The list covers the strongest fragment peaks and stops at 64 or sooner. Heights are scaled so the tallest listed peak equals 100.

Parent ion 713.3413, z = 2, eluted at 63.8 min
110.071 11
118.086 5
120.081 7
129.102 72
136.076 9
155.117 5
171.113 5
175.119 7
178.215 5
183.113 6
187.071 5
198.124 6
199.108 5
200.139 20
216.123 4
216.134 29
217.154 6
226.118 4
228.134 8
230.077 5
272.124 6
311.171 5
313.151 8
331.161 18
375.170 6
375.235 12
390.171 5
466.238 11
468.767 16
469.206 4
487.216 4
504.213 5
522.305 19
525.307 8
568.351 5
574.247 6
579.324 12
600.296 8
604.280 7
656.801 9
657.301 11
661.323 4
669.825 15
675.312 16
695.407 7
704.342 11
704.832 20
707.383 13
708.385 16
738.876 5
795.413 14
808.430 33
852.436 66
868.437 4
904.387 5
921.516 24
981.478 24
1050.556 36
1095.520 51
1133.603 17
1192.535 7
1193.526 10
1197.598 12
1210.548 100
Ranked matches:
- SKDNEGSWFRSL (prob. 0.99)
Chemical formula: C62H92N18O21; Matched intensity: 51%; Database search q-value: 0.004; From protein: Protein NipSnap homolog 1 (NIPSNAP1, Q9BPW8); Location: 36-47; Order taken from the database: S11-L12
Identified fragments:
110.071 11 ?
118.086 5 ?
120.081 7 Imm-F
129.102 72 ?
136.076 9 ?
155.117 5 ?
171.113 5 ?
175.119 7 ?
178.215 5 ?
183.113 6 ?
187.071 5 EG internal
198.124 6 b2-H2O
199.108 5 b2-NH3
200.139 20 ?
216.123 4 ?
216.134 29 b2
217.154 6 ?
226.118 4 ?
228.134 8 ?
230.077 5 DN internal
272.124 6 ?
311.171 5 ?
313.151 8 b3-H2O
331.161 18 b3
375.170 6 ?
375.235 12 y3
390.171 5 ?
466.238 11 ?
468.767 16 ?
469.206 4 ?
487.216 4 KDNE internal
504.213 5 ?
522.305 19 y4
525.307 8 ?
568.351 5 ?
574.247 6 b5
579.324 12 ?
600.296 8 ?
604.280 7 b10^2
656.801 9 ?
657.301 11 ?
661.323 4 ?
669.825 15 y11^2
675.312 16 ?
695.407 7 ?
704.342 11 prec-H2O^2
704.832 20 prec-NH3^2
707.383 13 ?
708.385 16 y5
738.876 5 ?
795.413 14 y6
808.430 33 ?
852.436 66 y7
868.437 4 ?
904.387 5 b8
921.516 24 ?
981.478 24 y8
1050.556 36 ?
1095.520 51 y9
1133.603 17 ?
1192.535 7 y10-H2O
1193.526 10 y10-NH3
1197.598 12 ?
1210.548 100 y10
Looks chimeric with: NLM(ox)ELTQIYQR, 2+, precursor 712.86. Ions: y1 175.119, b2 228.134, b3 375.170, y3 466.238, b4 504.213, y4 579.324, y5 707.383, y6 808.430, y7 921.516, y8 1050.556, y9 1197.598

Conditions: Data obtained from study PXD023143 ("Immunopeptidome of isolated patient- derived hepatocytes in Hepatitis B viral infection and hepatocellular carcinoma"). Species of origin: Homo sapiens. The sample: extract: HLA-I bound peptides (immunoprecipitation). Note that the peptides were measured with no protease digestion. Recorded with HCD fragmentation (instrument: Orbitrap Fusion Lumos).